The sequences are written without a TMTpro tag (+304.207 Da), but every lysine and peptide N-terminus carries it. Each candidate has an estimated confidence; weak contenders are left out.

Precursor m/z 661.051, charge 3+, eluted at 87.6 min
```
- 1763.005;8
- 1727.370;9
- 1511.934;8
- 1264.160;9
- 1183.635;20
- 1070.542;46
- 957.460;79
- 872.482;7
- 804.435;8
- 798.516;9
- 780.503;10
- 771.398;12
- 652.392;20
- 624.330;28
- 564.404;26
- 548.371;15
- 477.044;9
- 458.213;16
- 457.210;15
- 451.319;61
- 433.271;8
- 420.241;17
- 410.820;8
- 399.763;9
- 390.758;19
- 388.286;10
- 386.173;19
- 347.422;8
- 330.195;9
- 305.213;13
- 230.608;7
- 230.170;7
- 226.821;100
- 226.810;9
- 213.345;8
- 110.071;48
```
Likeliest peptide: DGFFADLIHPLK
Probability correct: 0.99
PTMs: only the fixed ones
Monoisotopic mass: 1980.1330 Da
Intensity explained: 53%
Bond coverage: 8 of 11
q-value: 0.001
Protein's organism: Bdellovibrio bacteriovorus
Measured neutral mass: 1980.131 Da
Assignments: 110.071 [imm. H], 305.213 [intact tag], 399.763 [y4(2+)], 420.241 [b1], 451.319 [y1], 564.404 [y2], 624.330 [b3], 771.398 [b4], 780.503 [y4-H2O], 798.516 [y4], 957.460 [b6], 1070.542 [b7], 1183.635 [b8]

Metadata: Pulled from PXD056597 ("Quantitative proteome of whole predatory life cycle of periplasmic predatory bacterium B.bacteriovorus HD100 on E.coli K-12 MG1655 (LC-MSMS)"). The sample is from Bdellovibrio bacteriovorus HD100. Cell pellets boiled in SDS/DTT, SP3 cleanup, trypsin digestion, TMTpro 18-plex labelling with pooled reference, high-pH reversed-phase prefractionation into 9 pools, nano-LC C18 DDA on Orbitrap with HCD. Conditions of this sample: strain: HD100 and K-12 MG1655; material: cell pellet; genotype: wild type; medium: Ca/HEPES buffer. Digestion was done with trypsin. Instrument = Orbitrap Fusion Lumos.